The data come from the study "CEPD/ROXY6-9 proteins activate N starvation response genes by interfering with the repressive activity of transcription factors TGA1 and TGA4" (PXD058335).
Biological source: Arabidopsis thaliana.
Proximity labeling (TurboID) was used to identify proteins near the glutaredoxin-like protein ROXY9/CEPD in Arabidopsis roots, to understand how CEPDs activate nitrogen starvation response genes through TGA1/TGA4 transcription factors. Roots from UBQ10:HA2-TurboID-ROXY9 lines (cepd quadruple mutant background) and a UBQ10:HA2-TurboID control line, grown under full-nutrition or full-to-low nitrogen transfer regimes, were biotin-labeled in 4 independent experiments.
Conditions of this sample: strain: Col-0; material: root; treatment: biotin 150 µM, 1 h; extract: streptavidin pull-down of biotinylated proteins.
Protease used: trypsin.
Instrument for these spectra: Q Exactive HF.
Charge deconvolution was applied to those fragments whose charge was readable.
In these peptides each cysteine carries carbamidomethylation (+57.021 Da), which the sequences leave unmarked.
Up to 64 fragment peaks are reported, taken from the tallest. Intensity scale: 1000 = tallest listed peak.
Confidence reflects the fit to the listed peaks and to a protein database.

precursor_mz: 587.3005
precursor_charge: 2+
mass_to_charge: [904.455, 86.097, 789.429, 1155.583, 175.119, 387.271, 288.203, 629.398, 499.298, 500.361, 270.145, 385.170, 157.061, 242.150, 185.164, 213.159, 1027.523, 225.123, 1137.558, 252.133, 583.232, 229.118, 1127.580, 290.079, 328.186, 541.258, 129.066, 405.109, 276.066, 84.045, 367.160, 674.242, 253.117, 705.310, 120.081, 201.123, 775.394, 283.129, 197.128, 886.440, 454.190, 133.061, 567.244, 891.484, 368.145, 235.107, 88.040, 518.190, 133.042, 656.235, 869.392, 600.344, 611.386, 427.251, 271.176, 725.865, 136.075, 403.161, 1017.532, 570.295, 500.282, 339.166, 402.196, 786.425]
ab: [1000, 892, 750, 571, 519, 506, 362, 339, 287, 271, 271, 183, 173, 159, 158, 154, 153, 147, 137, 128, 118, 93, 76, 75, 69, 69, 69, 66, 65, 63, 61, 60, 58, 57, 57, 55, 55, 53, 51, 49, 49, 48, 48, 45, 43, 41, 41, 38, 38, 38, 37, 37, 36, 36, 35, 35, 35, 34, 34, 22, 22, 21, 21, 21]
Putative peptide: (fo)-QLDCELVIR (confidence 0.45); else (fo)-QLDCEIVIR (confidence 0.45)
Annotation (best match): y7 904.455, imm(L/I) 86.097, y6 789.429, y1 175.119, y3 387.271, y2 288.203, y5 629.398, b2 270.145, b3 385.170, b1 157.061, a2 242.150, int. LV-CO 185.164, int. LV 213.159, b2-H2O 252.133, int. LD 229.118, int. CE 290.079, a1 129.066, int. DCE 405.109, int. DC 276.066, imm(E-H2O) 84.045, b3-H2O 367.160, b5 674.242, b2-NH3 253.117, int. LD-CO 201.123, y7-H2O 886.440, b3-NH3 368.145, imm(D) 88.040, int. LDCE 518.190, imm(C(cam)) 133.042, b5-H2O 656.235, y5-H2O 611.386, y2-NH3 271.176, int. CEL 403.161, y8 1017.532